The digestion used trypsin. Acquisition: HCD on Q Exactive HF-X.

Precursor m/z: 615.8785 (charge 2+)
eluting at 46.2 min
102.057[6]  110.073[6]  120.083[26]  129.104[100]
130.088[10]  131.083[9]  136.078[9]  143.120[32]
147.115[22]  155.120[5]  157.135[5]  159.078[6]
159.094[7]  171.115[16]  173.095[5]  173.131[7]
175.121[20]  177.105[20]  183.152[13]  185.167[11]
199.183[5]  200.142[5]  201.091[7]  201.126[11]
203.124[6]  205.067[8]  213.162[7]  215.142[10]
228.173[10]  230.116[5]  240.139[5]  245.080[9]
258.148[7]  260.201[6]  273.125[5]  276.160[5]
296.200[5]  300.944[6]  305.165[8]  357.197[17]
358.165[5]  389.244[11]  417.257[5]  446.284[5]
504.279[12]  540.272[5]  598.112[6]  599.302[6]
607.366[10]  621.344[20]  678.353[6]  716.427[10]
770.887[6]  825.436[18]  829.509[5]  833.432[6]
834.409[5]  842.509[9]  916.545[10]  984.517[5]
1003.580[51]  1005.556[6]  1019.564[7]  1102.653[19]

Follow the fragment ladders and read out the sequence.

In neutral form, the 2+ precursor at m/z 615.8785 has a mass of 1229.742 Da.

y ladder from the C-terminus, baseline water + proton = 19.018:
y1 147.115: +128.097 = K
y2 276.160: +129.045 = E
y3 389.244: +113.084 = L/I
y4 504.279: +115.035 = D
y6 716.427: +212.148 = possibly L/I + V (order not shown)
y7 829.509: +113.082 = L/I
y8 916.545: +87.036 = S
y9 1003.580: +87.035 = S
y10 1102.653: +99.073 = V
Last y -> MH+ (whole peptide): 128.10 = K

b fragments, read from the N-terminus, starting with one proton (1.007):
b2 228.173: +227.166 = possibly K + V (order not shown)
b(n) 842.509: +614.336 = residues not identified by this step
MH+ minus water minus the last b ion: 370.23 = residues not identified by this step

Result: KVSSL[212.148]DLEK, incomplete where a mass is shown. I and L are not distinguished.

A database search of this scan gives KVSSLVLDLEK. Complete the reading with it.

The gap of 212.148 is VL, calculated 212.152.
Peptide mass: 1229.723 Da (calculated).

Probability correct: 0.99
Explained peaks:
ion	m/z
y1-H2O	129.104
y9	1003.580
y1	147.115
y10	1102.653
y4	504.279
y3	389.244
y8	916.545
y6	716.427
b2	228.173
y1-NH3	130.088
p-NH3²⁺	607.366
b8	842.509
y2-H2O	258.148
E immonium	102.057
DLE internal	358.165
y7	829.509
y2	276.160